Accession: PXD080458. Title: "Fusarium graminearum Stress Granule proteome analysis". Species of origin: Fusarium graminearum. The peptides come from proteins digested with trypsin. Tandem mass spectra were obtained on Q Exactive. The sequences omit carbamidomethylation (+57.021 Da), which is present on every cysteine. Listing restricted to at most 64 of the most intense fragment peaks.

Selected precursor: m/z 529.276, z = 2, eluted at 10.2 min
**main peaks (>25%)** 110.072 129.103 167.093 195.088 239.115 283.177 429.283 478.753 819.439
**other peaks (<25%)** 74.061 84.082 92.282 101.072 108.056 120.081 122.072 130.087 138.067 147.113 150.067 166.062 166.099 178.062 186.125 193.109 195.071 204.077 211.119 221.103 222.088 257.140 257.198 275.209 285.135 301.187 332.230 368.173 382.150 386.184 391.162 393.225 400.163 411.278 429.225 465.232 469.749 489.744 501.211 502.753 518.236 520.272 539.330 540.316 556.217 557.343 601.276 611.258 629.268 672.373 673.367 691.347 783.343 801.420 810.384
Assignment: THFDQPGKK
Confidence in the match: 0.99
Could also be: none found
Mods: none
Molecular formula: C47H72N14O14
Matched intensity: 77%
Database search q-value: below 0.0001
Protein: 60S ribosomal protein L13 (FUG_LOCUS832, A0A2H3FQL3)
Protein's organism: Gibberella zeae
Measured neutral mass: 1056.537 Da
Stretches of unproven order: none
Annotation: {"74.061": "a1", "84.082": "imm K-NH3", "101.072": "imm Q", "110.072": "imm H", "120.081": "imm F", "129.103": "y1-H2O", "130.087": "y1-NH3", "147.113": "y1", "186.125": "int GK", "211.119": "a2", "221.103": "b2-H2O", "239.115": "b2", "257.140": "int HF-CO", "257.198": "y2-H2O", "275.209": "y2", "283.177": "int PGK", "285.135": "int HF", "332.230": "y3", "368.173": "b3-H2O", "386.184": "b3", "391.162": "int FDQ", "400.163": "int HFD", "429.283": "y4", "469.749": "y8-H2O++", "478.753": "y8++", "501.211": "b4", "520.272": "precursor-H2O++", "540.316": "y5-NH3", "557.343": "y5", "601.276": "a5", "611.258": "b5-H2O", "629.268": "b5", "672.373": "y6", "783.343": "b7", "819.439": "y7"}